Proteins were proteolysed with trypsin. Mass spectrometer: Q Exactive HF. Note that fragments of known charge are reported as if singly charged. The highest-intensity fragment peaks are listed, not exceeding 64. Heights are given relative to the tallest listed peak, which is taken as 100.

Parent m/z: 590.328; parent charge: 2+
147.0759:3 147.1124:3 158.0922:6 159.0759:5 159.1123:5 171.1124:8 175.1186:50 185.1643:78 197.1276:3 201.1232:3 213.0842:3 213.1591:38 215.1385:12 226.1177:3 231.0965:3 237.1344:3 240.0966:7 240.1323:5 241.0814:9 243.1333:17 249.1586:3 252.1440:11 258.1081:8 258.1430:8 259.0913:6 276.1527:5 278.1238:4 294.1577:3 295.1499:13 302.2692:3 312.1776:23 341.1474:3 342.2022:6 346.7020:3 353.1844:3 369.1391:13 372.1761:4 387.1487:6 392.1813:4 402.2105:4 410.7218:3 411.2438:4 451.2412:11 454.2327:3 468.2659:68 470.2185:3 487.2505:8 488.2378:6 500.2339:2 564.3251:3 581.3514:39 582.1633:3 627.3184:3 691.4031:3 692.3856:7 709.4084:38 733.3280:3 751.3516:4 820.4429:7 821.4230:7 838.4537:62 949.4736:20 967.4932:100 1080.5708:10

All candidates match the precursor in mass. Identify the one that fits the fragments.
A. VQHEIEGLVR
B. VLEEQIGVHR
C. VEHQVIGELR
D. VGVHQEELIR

B
Tally of matched b and y ions: 2 for A, 11 for B, 2 for C and 2 for D.

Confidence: secure
Matched peaks: 158.0922 = y1-17 | 171.1124 = IG internal | 175.1186 = y1 | 185.1643 = a2 | 213.1591 = b2 | 215.1385 = LE-28 internal | 231.0965 = EE-28 internal | 237.1344 = VH internal | 240.0966 = EQ-18 internal | 241.0814 = EE-18 internal | 243.1333 = LE internal | 258.1081 = EQ internal | 259.0913 = EE internal | 294.1577 = GVH internal | 295.1499 = y2-17 | 312.1776 = y2 | 342.2022 = b3 | 369.1391 = EEQ-18 internal | 372.1761 = LEE internal | 387.1487 = EEQ internal | 410.7218 = y7-18^2+ | 411.2438 = y3 | 451.2412 = y4-17 | 468.2659 = y4 | 500.2339 = LEEQ internal | 564.3251 = y5-17 | 581.3514 = y5 | 692.3856 = y6-17 | 709.4084 = y6 | 820.4429 = y7-18 | 821.4230 = y7-17 | 838.4537 = y7 | 949.4736 = y8-18 | 967.4932 = y8 | 1080.5708 = y9